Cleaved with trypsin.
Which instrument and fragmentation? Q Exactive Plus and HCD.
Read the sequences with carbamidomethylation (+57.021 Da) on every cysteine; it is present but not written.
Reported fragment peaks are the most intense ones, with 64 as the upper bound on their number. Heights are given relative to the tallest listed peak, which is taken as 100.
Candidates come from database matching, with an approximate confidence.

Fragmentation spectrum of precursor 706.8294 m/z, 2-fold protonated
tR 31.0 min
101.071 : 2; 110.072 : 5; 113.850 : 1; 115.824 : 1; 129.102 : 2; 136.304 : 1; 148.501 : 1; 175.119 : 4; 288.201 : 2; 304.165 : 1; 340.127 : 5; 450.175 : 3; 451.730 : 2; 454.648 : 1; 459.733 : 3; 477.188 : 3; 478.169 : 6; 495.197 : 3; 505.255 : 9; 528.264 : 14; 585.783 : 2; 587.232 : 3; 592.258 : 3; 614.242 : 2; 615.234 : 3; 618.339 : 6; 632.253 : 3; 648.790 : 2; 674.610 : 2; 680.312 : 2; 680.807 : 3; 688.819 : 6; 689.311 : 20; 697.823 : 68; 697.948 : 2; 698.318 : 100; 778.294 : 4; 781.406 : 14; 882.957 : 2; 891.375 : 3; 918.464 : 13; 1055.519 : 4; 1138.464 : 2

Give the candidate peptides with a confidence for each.
1) QNDHHYIGCIR - firm

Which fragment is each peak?
175.12 [y(1)], 288.20 [y(2)], 505.26 [y(4)], 618.34 [y(5)], 781.41 [y(6)], 918.46 [y(7)], 459.73 [y(7)(2+)], 1055.52 [y(8)], 528.26 [y(8)(2+)], 585.78 [y(9)(2+)], 495.20 [b(4)], 632.25 [b(5)], 340.13 [b(3)-18], 477.19 [b(4)-18], 478.17 [b(4)-17], 614.24 [b(5)-18], 615.23 [b(5)-17], 778.29 [b(6)-17], 891.38 [b(7)-17], 101.07 [a(1)], 697.82 [precursor-18(2+)], 698.32 [precursor-17(2+)], 110.07 [immonium H]

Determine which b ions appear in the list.
b4 and b5.

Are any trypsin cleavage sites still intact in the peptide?
Missed cleavages: none.

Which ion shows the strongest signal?
What appears at m/z 698.318 is precursor-17(2+), namely the whole peptide after loss of ammonia.